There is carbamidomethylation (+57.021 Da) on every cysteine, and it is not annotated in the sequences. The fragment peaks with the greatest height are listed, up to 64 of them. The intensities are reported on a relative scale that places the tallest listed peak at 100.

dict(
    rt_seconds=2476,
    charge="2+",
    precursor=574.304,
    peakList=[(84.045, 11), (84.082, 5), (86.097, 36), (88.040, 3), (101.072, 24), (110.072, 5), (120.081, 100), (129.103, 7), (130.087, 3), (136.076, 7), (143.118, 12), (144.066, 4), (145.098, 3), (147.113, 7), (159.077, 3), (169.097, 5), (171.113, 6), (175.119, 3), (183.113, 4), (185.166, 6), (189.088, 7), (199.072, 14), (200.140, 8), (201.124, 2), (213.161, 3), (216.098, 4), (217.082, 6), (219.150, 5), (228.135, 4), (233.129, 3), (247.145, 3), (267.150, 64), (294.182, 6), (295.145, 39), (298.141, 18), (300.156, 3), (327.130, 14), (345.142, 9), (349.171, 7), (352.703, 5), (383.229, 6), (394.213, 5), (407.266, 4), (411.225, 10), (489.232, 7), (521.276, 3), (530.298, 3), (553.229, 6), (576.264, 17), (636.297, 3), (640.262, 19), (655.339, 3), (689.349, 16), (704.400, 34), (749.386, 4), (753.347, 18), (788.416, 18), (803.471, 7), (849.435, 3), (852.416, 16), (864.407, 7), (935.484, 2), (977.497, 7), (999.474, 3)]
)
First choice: AVLDLDYGGPK (0.90)
Matched intensity: 16%
Backbone bonds with an ion: 6 of 10
Taxon: Gibberella zeae
Neutral mass: 1146.593 Da
Residues whose order the peaks leave open: A1-V2, Y7-P10
Ions assigned:
- imm. K-NH3, 84.082
- imm. L/I, 86.097
- imm. D, 88.040
- y1-H2O+, 129.103
- y1-NH3+, 130.087
- imm. Y, 136.076
- a2+, 143.118
- y1+, 147.113
- b2+, 171.113
- y5+, 521.276
- y6+, 636.297
- y7+, 749.386
- y8+, 864.407
- y9+, 977.497
Looks chimeric with: FFVLSGM(ox)SDK, charge 2, m/z 573.78; its peaks: b2+ 295.145, y3+ 349.171, b3+ 394.213, y5+ 553.229, y6+ 640.262, y7+ 753.347, y8+ 852.416

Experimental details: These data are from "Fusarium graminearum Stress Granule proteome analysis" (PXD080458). The sample derives from Fusarium graminearum. Experimental condition: extract: stress granule-enriched fraction. The proteins underwent trypsin digestion. Mass spectrometer used: Q Exactive.